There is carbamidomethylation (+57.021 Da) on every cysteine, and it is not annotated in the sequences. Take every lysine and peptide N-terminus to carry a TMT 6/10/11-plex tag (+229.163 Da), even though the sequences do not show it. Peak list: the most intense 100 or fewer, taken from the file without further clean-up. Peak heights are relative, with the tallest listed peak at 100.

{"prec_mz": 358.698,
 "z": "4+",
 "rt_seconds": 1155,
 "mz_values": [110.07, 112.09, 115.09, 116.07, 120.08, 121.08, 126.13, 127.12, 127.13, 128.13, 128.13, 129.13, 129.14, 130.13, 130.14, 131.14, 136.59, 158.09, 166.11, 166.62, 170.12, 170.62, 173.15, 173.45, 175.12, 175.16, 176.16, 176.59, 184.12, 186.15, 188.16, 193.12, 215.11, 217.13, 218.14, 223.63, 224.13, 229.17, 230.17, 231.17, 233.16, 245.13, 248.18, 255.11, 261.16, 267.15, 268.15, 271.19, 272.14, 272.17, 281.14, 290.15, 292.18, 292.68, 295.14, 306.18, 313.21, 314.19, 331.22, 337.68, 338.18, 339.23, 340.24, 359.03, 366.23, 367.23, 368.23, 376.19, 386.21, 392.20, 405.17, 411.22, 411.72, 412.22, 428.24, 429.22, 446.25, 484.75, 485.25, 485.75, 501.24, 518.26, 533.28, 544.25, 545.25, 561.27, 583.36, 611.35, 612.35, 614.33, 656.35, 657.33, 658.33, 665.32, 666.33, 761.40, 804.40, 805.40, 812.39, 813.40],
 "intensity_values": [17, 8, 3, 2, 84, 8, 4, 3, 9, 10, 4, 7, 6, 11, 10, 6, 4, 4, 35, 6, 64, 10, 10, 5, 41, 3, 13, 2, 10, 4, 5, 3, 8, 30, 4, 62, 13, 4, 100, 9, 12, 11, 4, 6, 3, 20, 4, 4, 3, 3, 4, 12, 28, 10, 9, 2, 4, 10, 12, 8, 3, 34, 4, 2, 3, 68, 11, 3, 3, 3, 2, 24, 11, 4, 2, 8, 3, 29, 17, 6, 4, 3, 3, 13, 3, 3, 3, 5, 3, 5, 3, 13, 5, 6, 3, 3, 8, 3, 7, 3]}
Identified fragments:
175.12  y1
331.22  y2
166.11  y2^2+
446.25  y3
223.63  y3^2+
561.27  y4
281.14  y4^2+
337.68  y5^2+
411.22  y6^2+
484.75  y7^2+
533.28  y8^2+
367.23  b1
184.12  b1^2+
611.35  b3
306.18  b3^2+
158.09  y1-NH3
313.21  y2-H2O
314.19  y2-NH3
428.24  y3-H2O
429.22  y3-NH3
215.11  y3-NH3^2+
544.25  y4-NH3
272.14  y4-H2O^2+
656.35  y5-H2O
657.33  y5-NH3
804.40  y6-NH3
339.23  a1
583.36  a3
217.13  PF-CO internal
233.16  FL-CO internal
245.13  PF internal
261.16  FL internal
267.15  FF-CO internal
295.14  FF internal
376.19  FLD internal
392.20  PFF internal
110.07  Imm-H
112.09  Imm-R-NH3
120.08  Imm-F
230.17  tag ion
126.13  reporter
127.12  reporter
127.13  reporter
128.13  reporter
128.13  reporter
129.13  reporter
129.14  reporter
130.13  reporter
130.14  reporter
131.14  reporter
121.08  Imm-F isotope
166.62  y2^2+ isotope
218.14  PF-CO internal isotope
224.13  y3^2+ isotope
231.17  tag ion isotope
268.15  FF-CO internal isotope
338.18  y5^2+ isotope
340.24  a1 isotope
368.23  b1 isotope
411.72  y6^2+ isotope
412.22  y6^2+ 2nd isotope
485.25  y7^2+ isotope
485.75  y7^2+ 2nd isotope
545.25  y4-NH3 isotope
612.35  b3 isotope
658.33  y5-NH3 isotope
805.40  y6-NH3 isotope
Interpretation: HPFFLDDRR
P(correct): 99%
Competing matches: -
Mods: only the fixed ones
Formula: C63[13C]4H99N18[15N]O16
Explained intensity: 79%
Bond coverage: 8 of 8
From protein: Acid ceramidase (ASAH1, Q13510)
Residues: 326-334
Protein's organism: Homo sapiens
Order not shown by the fragments: none

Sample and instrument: Sample species: Homo sapiens. Digestion: trypsin. The fragmentation method was HCD, and the measurements were made on Orbitrap Fusion.